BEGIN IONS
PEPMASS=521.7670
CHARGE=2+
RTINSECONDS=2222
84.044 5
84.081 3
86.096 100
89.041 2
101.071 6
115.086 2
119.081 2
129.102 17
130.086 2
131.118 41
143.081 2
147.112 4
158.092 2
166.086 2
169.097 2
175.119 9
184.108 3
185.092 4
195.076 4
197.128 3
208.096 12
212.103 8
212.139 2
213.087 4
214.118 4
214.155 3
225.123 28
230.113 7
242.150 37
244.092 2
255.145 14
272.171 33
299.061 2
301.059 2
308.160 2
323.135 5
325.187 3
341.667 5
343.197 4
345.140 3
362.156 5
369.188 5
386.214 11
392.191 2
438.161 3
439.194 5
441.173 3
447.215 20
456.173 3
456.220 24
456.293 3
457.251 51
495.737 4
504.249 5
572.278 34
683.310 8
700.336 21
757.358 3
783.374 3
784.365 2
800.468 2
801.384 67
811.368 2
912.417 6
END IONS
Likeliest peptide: IQTQDANPR, 99%
Modifications: none
Elemental formula: C42H71N15O16
Calculated mass: 1041.5203 Da
Mass error: -0.8 ppm
Matched intensity: 74%
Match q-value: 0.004
Neutral mass: 1041.519 Da
Stretches of unproven order: I1-Q2
Peak labels: {"imm(Q-NH3)": 84.044, "imm(L/I)": 86.096, "imm(Q)": 101.071, "y1-NH3": 158.092, "y1": 175.119, "internal NP-CO": 184.108, "internal NP": 212.103, "a2": 214.155, "b2-NH3": 225.123, "internal QT": 230.113, "b2": 242.150, "internal QD": 244.092, "y2-NH3": 255.145, "y2": 272.171, "b3-H2O": 325.187, "y6-H2O^2": 341.667, "b3": 343.197, "internal TQD": 345.140, "y3-NH3": 369.188, "y3": 386.214, "y7-H2O^2": 392.191, "y8-H2O^2": 456.220, "y4": 457.251, "y5": 572.278, "y6-NH3": 683.310, "y6": 700.336, "y7-H2O": 783.374, "y7-NH3": 784.365, "y7": 801.384, "y8-NH3": 912.417}

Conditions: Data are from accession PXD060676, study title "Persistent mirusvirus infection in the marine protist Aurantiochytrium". Conditions of this sample: organism: Aurantiochytrium limacinum; strain: ATCC MYA-1381. Cleaved with trypsin. Precursors were fragmented using HCD; instrument: Orbitrap Fusion Lumos.